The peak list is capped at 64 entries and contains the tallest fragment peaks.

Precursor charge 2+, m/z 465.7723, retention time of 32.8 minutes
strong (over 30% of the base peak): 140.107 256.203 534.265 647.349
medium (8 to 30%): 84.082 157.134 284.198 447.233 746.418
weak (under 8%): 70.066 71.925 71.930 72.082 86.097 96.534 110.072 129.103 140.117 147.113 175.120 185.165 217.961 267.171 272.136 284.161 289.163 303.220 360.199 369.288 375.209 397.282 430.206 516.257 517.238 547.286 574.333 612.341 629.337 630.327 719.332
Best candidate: K(prop)VISSANR, 85%; alternatively (prop)-KVISSANR, 5%
Same sequence; the site is what is uncertain.
Theoretical neutral mass: 929.5294 Da
Precursor mass error: +0.7 ppm
Intensity explained: 75%
Cleavages seen: 7 of 7
From protein: Large ribosomal subunit protein uL2 (RPL8, P62917)
Residues: 156-163
Taxon: Homo sapiens
Order not fixed by the main ion series: none
Marked peaks for the first candidate:
a2: 256.203
y6: 647.349
y5: 534.265
b2: 284.198
a1: 157.134
y7: 746.418
y4: 447.233
y1: 175.120
imm L/I: 86.097
b3: 397.282
y6-NH3: 630.327
y3: 360.199
y6-H2O: 629.337
imm V: 72.082
b2-NH3: 267.171
y2-NH3: 272.136
a3: 369.288
y5-H2O: 516.257
y5-NH3: 517.238
y2: 289.163
y4-NH3: 430.206

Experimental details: Organism of origin: Homo sapiens. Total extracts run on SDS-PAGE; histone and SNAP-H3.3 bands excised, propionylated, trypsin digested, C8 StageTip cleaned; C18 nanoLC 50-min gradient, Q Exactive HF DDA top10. Experimental condition: strain: U2OS; material: cells (histone gel bands from total extract). Cleaved with trypsin. Instrument used: Q Exactive HF. Fragmentation used: HCD.